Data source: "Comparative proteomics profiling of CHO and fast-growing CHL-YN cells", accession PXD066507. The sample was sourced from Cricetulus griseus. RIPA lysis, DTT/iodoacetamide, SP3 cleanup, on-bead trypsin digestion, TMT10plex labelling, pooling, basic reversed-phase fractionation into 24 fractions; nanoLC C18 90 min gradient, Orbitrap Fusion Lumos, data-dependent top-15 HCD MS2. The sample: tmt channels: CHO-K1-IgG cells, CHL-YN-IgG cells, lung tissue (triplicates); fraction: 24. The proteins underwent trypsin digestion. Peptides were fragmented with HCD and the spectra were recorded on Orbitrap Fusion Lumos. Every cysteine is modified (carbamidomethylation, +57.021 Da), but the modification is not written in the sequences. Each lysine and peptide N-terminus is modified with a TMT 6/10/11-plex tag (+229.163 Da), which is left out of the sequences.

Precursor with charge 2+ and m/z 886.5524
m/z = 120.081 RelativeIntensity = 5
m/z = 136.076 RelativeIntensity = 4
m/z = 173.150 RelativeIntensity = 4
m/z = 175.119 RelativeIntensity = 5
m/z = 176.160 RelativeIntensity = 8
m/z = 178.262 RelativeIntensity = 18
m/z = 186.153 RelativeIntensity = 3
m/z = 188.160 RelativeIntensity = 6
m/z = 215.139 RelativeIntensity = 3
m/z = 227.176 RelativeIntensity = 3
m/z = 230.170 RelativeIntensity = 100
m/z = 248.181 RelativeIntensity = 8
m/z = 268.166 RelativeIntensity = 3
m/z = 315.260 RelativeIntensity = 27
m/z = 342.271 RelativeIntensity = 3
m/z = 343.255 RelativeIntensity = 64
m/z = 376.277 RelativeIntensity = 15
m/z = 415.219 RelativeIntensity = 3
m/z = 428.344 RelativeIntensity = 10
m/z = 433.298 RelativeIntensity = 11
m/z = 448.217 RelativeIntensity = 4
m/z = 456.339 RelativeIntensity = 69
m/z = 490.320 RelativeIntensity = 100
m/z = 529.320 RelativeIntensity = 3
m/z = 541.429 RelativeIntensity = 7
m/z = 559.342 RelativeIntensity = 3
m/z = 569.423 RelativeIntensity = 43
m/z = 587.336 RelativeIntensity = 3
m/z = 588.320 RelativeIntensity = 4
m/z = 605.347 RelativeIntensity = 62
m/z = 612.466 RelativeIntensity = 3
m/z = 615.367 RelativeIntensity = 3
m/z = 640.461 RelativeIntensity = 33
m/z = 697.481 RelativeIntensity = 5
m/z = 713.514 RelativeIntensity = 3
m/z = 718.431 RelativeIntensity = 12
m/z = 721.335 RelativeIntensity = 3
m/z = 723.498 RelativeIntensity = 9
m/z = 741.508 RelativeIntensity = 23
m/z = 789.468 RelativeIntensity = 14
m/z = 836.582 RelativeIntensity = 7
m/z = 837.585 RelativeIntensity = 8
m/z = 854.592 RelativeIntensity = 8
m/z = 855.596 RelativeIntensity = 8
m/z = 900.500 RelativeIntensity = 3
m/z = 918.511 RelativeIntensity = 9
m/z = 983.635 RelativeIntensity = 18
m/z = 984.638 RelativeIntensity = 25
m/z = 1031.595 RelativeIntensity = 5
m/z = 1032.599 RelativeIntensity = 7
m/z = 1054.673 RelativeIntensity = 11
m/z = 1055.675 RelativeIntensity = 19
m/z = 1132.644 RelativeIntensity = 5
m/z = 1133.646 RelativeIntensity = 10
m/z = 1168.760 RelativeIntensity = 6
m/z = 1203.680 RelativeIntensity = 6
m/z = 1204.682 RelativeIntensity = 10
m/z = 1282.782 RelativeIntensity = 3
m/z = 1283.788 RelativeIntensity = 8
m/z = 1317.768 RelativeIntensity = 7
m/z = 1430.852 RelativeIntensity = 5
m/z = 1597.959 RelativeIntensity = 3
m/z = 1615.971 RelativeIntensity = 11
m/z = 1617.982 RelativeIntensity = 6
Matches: {"LLLATLEAIN[Deamidated]GGK": "99%"}
Mods: deamidation on N10 | Formula: C75[13C]8H144N16[15N]2O23 | Matched intensity: 77% | Bonds covered: 12 of 12 | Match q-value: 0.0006 | Observed mass: 1771.090 Da
Assigned peaks:
mz,ion
490.320,y3
230.170,intact tag
456.339,b2
343.255,b1
605.347,y4
569.423,b3
640.461,b4
315.260,a1
741.508,b5
983.635,b7
376.277,y1
789.468,y6
718.431,y5
1054.673,b8
433.298,y2
428.344,a2
723.498,b5-18
918.511,y7
855.596,b6 M+1
854.592,b6
836.582,b6-18
541.429,a3
1203.680,y10
1132.644,y9
1031.595,y8
588.320,y4-17
713.514,a5
612.466,a4
215.139,internal TL
587.336,y4-18
1282.782,b10
900.500,y7-18
227.176,internal LL
415.219,internal ATLE